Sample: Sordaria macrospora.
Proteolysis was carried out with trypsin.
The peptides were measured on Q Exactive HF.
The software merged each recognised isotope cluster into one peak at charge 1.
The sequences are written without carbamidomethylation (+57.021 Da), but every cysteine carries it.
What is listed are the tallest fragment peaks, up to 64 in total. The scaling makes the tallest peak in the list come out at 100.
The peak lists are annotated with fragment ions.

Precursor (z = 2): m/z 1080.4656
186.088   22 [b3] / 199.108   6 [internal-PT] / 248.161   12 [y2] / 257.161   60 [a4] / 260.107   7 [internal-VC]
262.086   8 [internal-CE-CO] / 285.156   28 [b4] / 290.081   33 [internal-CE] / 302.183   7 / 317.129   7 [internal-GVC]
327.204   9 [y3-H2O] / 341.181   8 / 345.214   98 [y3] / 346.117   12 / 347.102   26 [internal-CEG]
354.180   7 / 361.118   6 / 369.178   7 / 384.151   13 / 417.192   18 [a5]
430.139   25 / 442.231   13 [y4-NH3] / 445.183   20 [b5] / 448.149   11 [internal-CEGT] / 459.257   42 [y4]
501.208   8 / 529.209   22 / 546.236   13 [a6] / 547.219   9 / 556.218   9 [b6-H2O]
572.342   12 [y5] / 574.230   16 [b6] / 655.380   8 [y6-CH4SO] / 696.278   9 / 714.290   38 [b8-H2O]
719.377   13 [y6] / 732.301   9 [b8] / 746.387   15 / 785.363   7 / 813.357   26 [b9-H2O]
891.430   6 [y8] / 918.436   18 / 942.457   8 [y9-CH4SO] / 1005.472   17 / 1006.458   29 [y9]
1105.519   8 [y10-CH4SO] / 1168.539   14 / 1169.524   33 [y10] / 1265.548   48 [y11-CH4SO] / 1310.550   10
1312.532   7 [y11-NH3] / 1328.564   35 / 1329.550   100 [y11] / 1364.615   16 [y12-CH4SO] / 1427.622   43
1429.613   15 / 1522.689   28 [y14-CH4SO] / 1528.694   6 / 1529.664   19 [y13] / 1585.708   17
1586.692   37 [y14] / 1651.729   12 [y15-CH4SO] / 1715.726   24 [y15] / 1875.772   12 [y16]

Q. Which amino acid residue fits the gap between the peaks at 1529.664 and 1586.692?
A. Spacing 57.028 -> glycine (G), residue mass 57.021.

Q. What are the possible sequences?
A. AGGVCEGTVCYS(+27.99)GDM(+15.99)LNPTK
Conf.: probable